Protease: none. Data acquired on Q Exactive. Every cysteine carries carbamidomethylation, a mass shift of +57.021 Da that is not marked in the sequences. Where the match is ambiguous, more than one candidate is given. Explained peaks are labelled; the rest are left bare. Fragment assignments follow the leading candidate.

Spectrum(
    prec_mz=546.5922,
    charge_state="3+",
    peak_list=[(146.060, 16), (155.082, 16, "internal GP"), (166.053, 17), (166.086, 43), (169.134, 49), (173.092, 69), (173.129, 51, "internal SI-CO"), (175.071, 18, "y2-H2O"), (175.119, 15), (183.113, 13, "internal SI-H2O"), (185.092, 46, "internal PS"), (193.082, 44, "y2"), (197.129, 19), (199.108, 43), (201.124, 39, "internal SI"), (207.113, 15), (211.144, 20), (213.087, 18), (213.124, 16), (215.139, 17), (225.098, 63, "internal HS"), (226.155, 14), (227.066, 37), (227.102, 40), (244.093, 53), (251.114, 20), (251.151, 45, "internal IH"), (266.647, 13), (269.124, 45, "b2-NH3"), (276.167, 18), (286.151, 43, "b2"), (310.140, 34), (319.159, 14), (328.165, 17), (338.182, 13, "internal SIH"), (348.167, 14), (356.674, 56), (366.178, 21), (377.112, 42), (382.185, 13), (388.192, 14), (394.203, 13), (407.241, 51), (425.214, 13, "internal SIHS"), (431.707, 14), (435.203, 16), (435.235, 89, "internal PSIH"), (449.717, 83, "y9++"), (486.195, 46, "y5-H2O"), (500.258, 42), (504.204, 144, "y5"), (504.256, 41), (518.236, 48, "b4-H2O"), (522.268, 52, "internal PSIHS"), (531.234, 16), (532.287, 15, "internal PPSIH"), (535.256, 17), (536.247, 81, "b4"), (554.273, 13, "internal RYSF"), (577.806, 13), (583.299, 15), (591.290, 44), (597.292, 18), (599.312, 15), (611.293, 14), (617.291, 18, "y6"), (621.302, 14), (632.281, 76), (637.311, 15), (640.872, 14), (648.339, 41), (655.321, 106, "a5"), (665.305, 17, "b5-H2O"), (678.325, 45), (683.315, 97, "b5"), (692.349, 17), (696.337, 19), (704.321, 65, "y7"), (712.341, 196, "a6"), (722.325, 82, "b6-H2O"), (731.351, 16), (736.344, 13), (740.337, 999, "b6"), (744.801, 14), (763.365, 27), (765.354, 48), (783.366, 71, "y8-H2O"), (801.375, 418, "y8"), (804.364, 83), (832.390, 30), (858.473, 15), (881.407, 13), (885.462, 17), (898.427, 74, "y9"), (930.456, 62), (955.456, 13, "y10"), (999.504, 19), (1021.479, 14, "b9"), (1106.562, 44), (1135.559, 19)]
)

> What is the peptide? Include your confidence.
ERYSFGPPSIHSSSS [0.99]

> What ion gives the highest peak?
The peak at m/z 740.337 comes from b6, that is, the first 6 residues (ERYSFG), charge 1+.

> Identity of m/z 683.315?
mz=683.315; ion=b5; description=the first 5 residues (ERYSF), charge 1+

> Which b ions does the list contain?
b2, b4, b5, b6 and b9.